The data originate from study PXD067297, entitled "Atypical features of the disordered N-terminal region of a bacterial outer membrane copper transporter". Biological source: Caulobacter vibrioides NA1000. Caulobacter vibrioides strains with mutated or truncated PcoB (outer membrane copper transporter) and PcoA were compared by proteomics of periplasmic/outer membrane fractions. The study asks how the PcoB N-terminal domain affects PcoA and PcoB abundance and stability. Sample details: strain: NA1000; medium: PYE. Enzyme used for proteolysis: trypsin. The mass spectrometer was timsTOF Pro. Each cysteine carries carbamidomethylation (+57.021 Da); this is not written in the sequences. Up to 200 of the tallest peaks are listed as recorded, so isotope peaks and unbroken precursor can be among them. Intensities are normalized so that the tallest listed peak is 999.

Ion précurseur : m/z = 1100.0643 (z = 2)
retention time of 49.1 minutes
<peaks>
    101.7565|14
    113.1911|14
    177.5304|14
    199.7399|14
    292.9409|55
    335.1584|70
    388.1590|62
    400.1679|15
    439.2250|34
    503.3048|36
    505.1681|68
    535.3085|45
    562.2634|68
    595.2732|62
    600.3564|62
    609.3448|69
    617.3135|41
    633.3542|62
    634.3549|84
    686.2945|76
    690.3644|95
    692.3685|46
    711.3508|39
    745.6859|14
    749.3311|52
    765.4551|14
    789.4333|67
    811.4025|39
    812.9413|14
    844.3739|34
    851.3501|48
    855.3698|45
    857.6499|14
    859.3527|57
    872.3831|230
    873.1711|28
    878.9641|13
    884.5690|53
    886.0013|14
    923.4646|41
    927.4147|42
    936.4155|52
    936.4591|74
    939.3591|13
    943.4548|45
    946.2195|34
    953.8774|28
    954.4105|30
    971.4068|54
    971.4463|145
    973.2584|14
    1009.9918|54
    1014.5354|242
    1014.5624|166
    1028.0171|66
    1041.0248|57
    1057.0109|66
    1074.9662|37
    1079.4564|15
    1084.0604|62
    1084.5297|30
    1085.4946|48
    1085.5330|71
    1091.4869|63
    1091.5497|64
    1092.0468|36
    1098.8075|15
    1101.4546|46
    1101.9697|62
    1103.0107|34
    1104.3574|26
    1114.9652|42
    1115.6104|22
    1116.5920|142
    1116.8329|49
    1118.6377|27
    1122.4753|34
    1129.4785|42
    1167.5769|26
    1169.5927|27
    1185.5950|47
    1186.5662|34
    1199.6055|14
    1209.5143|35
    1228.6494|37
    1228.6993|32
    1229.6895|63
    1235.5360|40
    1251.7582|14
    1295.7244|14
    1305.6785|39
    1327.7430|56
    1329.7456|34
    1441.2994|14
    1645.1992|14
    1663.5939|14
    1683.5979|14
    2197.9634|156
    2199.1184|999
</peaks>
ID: VELDDNWVITPQVMGQVQK - 90%
Chemical formula: C97H155N25O31S | Theoretical neutral mass: 2198.1042 Da | Cleavages seen: 7 of 18 | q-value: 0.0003 | From protein: TonB-dependent receptor (CCNA_03227, A0A0H3CB54) | Location: 270-288 | Species: Caulobacter vibrioides | Order not fixed by the main ion series: V1-N6, P11-Q12, M14-K19
Fragment matches: b4-H2O (439.2250) | b6 (686.2945) | y6 (690.3644) | y7 (789.4333) | b7 (872.3831) | a8 (943.4548) | b8-NH3 (954.4105) | b8 (971.4463) | y9 (1014.5354) | b9 (1084.5297) | p-NH3²⁺ (1091.5497) | p-NH3²⁺ iso1 (1092.0468) | y10 (1115.6104) | b10-H2O (1167.5769) | b10 (1185.5950) | y11 (1228.6494) | y12 (1327.7430) | p (2199.1184)